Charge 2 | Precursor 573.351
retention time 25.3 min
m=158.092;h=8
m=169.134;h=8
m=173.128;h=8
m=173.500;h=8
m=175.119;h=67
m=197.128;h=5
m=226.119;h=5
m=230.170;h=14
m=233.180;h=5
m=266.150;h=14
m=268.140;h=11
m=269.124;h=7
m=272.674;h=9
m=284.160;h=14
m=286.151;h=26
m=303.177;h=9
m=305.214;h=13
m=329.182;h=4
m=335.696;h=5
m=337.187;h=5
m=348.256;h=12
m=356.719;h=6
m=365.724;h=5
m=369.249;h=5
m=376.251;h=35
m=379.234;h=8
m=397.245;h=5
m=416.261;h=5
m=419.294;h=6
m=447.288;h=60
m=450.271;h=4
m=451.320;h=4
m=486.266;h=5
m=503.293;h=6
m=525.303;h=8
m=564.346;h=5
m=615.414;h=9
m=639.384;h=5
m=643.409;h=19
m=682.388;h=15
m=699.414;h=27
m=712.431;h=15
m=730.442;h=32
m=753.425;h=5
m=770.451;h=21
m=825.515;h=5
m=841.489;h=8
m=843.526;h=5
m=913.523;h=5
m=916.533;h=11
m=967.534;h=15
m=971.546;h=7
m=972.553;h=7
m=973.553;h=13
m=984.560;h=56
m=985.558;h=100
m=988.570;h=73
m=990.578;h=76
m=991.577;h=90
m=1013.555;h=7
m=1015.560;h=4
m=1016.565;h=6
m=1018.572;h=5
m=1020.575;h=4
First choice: [+304.2071]-AAPVSIQR (prob. 80%); [+304.2071]-AAPVSLQR (prob. 20%)
Mass alone cannot separate the I and L versions.
Precursor neutral mass: 1144.687 Da
Explained peaks (best match): y1 at 175.119 | y2 at 303.177 | y3 at 416.261 | y4 at 503.293 | y6 at 699.414 | y7 at 770.451 | b1 at 376.251 | b2 at 447.288 | b4 at 643.409 | b5 at 730.442 | b6 at 843.526 | y1-NH3 at 158.092 | y2-NH3 at 286.151 | y4-NH3 at 486.266 | y6-NH3 at 682.388 | y7-NH3 at 753.425 | b5-H2O at 712.431 | b6-H2O at 825.515 | a1 at 348.256 | a2 at 419.294 | a4 at 615.414 | p-H2O^2 at 564.346 | PVS-H2O internal at 266.150 | PVS internal at 284.160 | SIQ internal at 329.182 | PVSI internal at 397.245 | PVSIQ internal at 525.303 | cleaved tag at 305.214

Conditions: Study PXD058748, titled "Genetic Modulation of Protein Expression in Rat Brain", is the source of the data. The biological source of the sample is Rattus norvegicus. Sample conditions: material: whole brain. The digesting enzyme was trypsin. The spectra come from Orbitrap Fusion, and fragmentation was by HCD.